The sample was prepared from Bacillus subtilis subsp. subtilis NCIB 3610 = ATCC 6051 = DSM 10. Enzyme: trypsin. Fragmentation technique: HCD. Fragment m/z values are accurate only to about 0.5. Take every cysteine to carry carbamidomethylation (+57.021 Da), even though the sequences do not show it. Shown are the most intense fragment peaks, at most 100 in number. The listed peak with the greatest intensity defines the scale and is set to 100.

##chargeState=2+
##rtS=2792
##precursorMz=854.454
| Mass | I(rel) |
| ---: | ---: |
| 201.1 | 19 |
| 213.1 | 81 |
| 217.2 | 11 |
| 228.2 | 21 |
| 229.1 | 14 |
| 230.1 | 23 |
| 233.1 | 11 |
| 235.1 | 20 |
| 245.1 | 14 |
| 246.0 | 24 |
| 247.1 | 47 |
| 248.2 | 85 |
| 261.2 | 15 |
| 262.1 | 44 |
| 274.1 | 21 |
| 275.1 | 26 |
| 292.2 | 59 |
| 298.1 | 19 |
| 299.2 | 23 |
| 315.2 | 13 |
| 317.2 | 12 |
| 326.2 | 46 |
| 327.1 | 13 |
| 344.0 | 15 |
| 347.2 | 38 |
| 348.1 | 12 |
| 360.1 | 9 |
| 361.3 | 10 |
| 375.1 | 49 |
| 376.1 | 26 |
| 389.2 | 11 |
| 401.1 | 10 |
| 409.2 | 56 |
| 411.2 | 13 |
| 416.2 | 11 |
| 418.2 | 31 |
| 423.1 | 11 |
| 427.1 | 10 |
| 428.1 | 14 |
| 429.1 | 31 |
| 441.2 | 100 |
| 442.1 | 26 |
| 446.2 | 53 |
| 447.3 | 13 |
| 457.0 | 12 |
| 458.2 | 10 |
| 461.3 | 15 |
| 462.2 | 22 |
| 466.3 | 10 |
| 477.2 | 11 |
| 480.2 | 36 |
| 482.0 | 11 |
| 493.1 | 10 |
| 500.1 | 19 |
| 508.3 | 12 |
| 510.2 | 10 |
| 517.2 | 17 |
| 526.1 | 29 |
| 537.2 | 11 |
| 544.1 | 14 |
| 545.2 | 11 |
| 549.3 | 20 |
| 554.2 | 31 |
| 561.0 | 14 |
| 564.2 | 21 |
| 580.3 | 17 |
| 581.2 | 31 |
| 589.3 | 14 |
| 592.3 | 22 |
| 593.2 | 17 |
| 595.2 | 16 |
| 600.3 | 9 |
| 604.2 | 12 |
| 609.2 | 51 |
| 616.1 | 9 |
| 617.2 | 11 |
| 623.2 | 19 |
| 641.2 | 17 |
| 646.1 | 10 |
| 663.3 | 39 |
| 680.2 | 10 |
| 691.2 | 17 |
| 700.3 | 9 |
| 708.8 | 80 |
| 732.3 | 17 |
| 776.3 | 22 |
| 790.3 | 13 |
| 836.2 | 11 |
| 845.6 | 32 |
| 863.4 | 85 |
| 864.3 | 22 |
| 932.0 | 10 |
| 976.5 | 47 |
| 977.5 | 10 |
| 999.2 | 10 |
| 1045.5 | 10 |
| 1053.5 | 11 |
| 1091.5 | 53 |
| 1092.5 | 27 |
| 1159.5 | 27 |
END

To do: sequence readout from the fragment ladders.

A precursor at m/z 854.454 with charge 2+ means a neutral mass of 1706.893 Da.

The y-ion series, read from the C-terminus, with a start of 19.018 (water plus a proton):
y2 248.2: +229.2 = a gap, perhaps D + N, or K/Q + T
y3 347.2: +99.0 = V
y4 418.2: +71.0 = A
y5 549.3: +131.1 = M
y6 663.3: +114.0 = N
y7 776.3: +113.0 = L/I
y8 863.4: +87.1 = S
y9 976.5: +113.1 = L/I
y10 1091.5: +115.0 = D
Remaining mass between the last y ion and MH+: 616.4 = a stretch that the mass alone does not identify

b series (read from the N-terminus; start 1.007, a proton):
b2 292.2: +291.2 = a gap, perhaps C(+57.02) + M, or K/Q + Y
b3 389.2: +97.0 = P
b5 617.2: +228.0 = a gap, perhaps D + L/I, or E + V, or M + P, or N + N
b6 732.3: +115.1 = D
b(n) 1045.5: +313.2 = a stretch that the mass alone does not identify

Partial sequence: {291.2}P{228.0}DLSLNMAV{229.2}. Each L may be isoleucine.

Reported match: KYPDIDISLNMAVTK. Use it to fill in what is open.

KY weighs 291.158, for the gap of 291.2.
DI weighs 228.111, for the gap of 228.0.
TK weighs 229.143, for the gap of 229.2.
The whole peptide comes to 1706.891 Da, against 1706.893 measured.

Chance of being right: 99%
Ion assignments:
- 248.2: y2
- 274.1: b2-H2O
- 275.1: b2-NH3
- 292.2: b2
- 347.2: y3
- 389.2: b3
- 418.2: y4
- 549.3: y5
- 589.3: a5
- 600.3: b5-NH3
- 617.2: b5
- 663.3: y6
- 708.8: y13²⁺
- 732.3: b6
- 776.3: y7
- 845.6: parent-H2O²⁺
- 863.4: y8
- 864.3: y8 13C
- 976.5: y9
- 977.5: y9 13C
- 1045.5: b9
- 1091.5: y10
- 1092.5: y10 13C